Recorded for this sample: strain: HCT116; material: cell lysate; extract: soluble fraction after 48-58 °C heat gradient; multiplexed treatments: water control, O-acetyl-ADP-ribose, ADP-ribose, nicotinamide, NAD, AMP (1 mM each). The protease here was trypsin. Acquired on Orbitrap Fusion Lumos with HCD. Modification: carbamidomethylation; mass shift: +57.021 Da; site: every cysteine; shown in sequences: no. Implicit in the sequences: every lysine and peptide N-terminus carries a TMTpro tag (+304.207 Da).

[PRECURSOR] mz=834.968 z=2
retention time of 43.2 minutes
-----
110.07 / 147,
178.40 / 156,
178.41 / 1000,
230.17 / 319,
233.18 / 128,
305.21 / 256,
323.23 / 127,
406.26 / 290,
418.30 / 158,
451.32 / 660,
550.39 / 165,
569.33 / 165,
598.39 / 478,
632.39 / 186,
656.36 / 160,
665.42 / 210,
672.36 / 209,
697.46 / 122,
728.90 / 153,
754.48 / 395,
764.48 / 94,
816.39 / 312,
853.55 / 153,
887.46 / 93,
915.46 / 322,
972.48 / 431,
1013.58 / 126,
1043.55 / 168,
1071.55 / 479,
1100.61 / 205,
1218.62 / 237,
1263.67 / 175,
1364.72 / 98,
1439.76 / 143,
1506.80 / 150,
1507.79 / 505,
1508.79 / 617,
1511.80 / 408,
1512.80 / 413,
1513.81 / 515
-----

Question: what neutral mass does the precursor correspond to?
The expression (m/z − 1.00728) × 2 evaluates to 1667.921 Da.

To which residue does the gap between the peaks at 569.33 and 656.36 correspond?
Observed difference: 87.03. Matching residue: serine (S). Residue mass: 87.03.

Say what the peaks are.
451.32 (y1 +K); 598.39 (y2 +F); 697.46 (y3 +V); 754.48 (y4 +G); 853.55 (y5 +V); 1013.58 (y6 +C); 1100.61 (y7 +S); 1263.67 (y8 +Y); 406.26 (b1 +T); 569.33 (b2 +Y); 656.36 (b3 +S); 816.39 (b4 +C); 915.46 (b5 +V); 972.48 (b6 +G); 1071.55 (b7 +V); 1218.62 (b8 +F); 887.46 (a5); 1043.55 (a7); 305.21 (tag ion)

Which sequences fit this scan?
1. TYSCVGVFK (99%)

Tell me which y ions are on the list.
y1, y2, y3, y4, y5, y6, y7 and y8.

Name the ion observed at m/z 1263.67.
That peak, m/z 1263.67, is y8: the last 8 residues (YSCVGVFK), charge 1+.

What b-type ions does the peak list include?
b1, b2, b3, b4, b5, b6, b7 and b8.